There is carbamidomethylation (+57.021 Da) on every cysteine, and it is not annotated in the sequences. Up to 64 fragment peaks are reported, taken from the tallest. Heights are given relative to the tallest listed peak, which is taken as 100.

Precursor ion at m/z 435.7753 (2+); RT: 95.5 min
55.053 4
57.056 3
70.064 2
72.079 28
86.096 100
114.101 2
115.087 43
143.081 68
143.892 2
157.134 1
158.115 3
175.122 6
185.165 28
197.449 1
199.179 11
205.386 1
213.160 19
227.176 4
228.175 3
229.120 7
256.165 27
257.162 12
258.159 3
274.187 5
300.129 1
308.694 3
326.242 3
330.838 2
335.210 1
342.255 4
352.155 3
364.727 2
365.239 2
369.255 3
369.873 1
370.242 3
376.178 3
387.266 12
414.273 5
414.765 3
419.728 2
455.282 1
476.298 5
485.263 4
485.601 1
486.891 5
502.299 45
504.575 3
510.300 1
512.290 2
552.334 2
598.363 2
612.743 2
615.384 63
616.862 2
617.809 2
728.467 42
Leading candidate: (carb)-VIIDLVR
Confidence: fairly confident
Mods: carbamylation on the N-terminus
Formula: C39H71N11O11
Theoretical neutral mass: 869.5335 Da
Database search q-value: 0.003
Protein match: DUF2267 domain-containing protein (HFX_1777, I3R5H2)
Measured neutral mass: 869.536 Da
Residues the ladder does not order: none
Explained peaks:
imm V: 72.08
imm L/I: 86.10
a1: 115.09
b1: 143.08
y1: 175.12
internal-LV-CO: 185.17
internal-II-CO: 199.18
internal-LV: 213.16
internal-II: 227.18
a2: 228.18
internal-ID: 229.12
b2: 256.17
y2-NH3: 257.16
y2: 274.19
b3: 369.26
y3-NH3: 370.24
y3: 387.27
y4: 502.30
y5-NH3: 598.36
y5: 615.38
y6: 728.47

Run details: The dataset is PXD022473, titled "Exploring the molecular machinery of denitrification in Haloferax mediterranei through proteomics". Species sampled: Haloferax mediterranei ATCC 33500. The sample: strain: R-4 (ATCC 33500); material: membrane fraction (detergent micelles); genotype: wild type; treatment: anaerobic with 50 mM nitrate (denitrifying); time: 6 days anaerobic incubation; medium: 20% salt water with 0.5% yeast extract; extract: Triton X-100 solubilised membrane proteins; method: reversed-phase peptide LC, positive ESI QTOF, Auto MS/MS. The peptides result from digestion with trypsin. Fragmentation mode: CID.